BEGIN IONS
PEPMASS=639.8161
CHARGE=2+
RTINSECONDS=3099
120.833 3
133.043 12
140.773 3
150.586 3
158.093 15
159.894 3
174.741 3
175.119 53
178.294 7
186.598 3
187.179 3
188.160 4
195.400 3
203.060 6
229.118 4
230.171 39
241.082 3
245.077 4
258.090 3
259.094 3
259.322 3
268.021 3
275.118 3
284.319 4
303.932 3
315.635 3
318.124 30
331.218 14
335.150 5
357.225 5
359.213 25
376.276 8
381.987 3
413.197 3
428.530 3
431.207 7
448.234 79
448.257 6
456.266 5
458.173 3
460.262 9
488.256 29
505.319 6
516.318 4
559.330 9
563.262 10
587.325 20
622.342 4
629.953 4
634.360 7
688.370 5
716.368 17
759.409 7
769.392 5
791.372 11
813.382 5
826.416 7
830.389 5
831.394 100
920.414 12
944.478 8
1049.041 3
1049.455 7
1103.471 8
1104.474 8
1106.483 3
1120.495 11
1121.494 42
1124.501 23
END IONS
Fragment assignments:
y1 +R: 175.12
y2 +C(cam): 335.15
y3 +L: 448.23
y4 +D: 563.26
y6 +VE: 791.37
y7 +E: 920.41
b1 +(tmt)-E: 359.21
b2 +E: 488.26
b3 +V: 587.33
b4 +E: 716.37
b5 +D: 831.39
b6 +L: 944.48
y1-NH3: 158.09
y2-NH3: 318.12
y3-NH3: 431.21
b5-H2O: 813.38
a1: 331.22
a2: 460.26
a3: 559.33
a4: 688.37
internal EV: 229.12
internal ED: 245.08
C(cam) immonium: 133.04
tag ion: 230.17
Leading candidate: (tmt)-EEVEDLC(cam)R [0.99]
Formula: C49[13C]4H88N13[15N]O20S | Theoretical neutral mass: 1277.6125 Da | Precursor mass error: +4.1 ppm | Cleavages seen: 7 of 7 | Protein: Delta-1-pyrroline-5-carboxylate synthase (Aldh18a1, Q9Z110) | Residues: 540-547 | Organism: Mus musculus

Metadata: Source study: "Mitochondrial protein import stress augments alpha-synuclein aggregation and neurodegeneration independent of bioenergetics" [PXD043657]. The material is from Mus musculus. Sample conditions: material: spinal cord, Triton X-100 insoluble fraction; extract: 0.5% Triton X-100 insoluble fraction. Proteins were digested with trypsin. The instrument in this experiment was Orbitrap Fusion Lumos.